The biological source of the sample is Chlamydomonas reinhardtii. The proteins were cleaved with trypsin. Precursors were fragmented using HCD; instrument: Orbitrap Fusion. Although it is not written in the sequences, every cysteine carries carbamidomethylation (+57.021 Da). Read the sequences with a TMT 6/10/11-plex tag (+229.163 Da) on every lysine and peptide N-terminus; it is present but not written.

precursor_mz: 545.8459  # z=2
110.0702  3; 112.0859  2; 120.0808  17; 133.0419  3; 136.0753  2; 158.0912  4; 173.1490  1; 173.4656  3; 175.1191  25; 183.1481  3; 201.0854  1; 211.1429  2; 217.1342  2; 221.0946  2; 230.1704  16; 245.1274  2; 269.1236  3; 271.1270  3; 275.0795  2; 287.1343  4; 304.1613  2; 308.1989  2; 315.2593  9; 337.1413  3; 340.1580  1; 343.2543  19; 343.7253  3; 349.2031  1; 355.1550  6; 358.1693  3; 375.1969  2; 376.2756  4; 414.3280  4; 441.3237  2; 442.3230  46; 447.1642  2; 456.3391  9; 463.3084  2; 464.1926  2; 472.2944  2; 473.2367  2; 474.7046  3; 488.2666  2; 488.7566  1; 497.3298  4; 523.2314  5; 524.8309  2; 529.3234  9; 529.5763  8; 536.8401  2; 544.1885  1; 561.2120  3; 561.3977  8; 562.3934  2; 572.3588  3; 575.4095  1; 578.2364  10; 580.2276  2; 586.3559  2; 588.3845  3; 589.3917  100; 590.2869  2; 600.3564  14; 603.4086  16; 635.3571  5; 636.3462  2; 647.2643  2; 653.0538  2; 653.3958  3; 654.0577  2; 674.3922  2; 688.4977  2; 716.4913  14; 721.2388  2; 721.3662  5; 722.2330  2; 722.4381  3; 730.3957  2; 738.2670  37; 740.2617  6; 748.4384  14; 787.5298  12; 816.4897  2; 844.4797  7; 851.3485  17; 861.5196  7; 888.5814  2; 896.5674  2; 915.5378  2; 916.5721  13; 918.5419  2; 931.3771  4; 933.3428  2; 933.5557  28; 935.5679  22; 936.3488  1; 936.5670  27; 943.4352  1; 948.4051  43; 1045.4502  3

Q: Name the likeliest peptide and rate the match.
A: LLFIAER (95%)

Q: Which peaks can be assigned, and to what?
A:
| m/z | ion |
|---|---|
| 112.0859 | immonium R-NH3 |
| 120.0808 | immonium F |
| 158.0912 | y1-NH3 |
| 175.1191 | y1 |
| 230.1704 | cleaved tag |
| 287.1343 | y2-NH3 |
| 304.1613 | y2 |
| 315.2593 | a1 |
| 343.2543 | b1 |
| 358.1693 | y3-NH3 |
| 375.1969 | y3 |
| 456.3391 | b2 |
| 536.8401 | p-H2O²⁺ |
| 575.4095 | a3 |
| 603.4086 | b3 |
| 635.3571 | y5 |
| 688.4977 | a4 |
| 716.4913 | b4 |
| 748.4384 | y6 |
| 787.5298 | b5 |
| 888.5814 | a6 |
| 916.5721 | b6 |

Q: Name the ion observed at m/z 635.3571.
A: m/z 635.3571 = y5; the last 5 residues (FIAER), charge 1+.

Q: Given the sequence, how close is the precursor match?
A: The theoretical m/z is 545.8447, which gives an error of +2.1 ppm.

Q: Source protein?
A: PCI domain-containing protein (CHLRE_05g234300v5, A0A2K3DRR8), residues 38 to 44.